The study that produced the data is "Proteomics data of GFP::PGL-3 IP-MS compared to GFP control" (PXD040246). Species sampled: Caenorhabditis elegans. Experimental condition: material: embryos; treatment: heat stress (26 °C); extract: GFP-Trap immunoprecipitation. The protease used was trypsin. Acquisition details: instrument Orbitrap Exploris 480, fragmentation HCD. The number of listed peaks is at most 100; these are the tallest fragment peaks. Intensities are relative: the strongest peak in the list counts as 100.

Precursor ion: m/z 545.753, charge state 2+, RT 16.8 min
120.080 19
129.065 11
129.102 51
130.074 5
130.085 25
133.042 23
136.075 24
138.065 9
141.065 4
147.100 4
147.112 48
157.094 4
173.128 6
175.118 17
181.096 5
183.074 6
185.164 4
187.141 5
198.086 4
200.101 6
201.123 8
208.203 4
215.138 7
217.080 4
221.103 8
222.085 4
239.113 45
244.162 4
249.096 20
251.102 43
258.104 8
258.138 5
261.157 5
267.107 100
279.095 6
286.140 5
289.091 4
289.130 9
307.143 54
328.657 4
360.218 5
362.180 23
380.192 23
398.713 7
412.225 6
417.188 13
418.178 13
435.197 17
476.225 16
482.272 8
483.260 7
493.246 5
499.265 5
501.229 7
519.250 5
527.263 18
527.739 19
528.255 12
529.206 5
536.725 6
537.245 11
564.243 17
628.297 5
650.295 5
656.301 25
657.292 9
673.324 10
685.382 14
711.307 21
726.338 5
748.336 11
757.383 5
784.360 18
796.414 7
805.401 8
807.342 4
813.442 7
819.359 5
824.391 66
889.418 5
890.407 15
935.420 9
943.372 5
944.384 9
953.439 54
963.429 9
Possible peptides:
#1 HELFEQC(+57.02)K 0.99
Modifications: carbamidomethylation on C7
Molecular formula: C47H71N13O15S
Theoretical neutral mass: 1089.4913 Da
Intensity explained: 62%
From protein: Glycogen [starch] synthase (gsy-1, Q9U2D9)
Annotation: 147.11 y1; 307.14 y2; 435.20 y3; 564.24 y4; 711.31 y5; 824.39 y6; 953.44 y7; 267.11 b2; 380.19 b3; 527.26 b4; 656.30 b5; 328.66 b5++; 784.36 b6; 944.38 b7; 129.10 y1-H2O; 130.09 y1-NH3; 289.13 y2-H2O; 417.19 y3-H2O; 418.18 y3-NH3; 935.42 y7-H2O; 249.10 b2-H2O; 362.18 b3-H2O; 239.11 a2; 499.27 a4; 537.25 prec-NH3++; 261.16 LF internal; 120.08 immonium F; 133.04 immonium C(cam)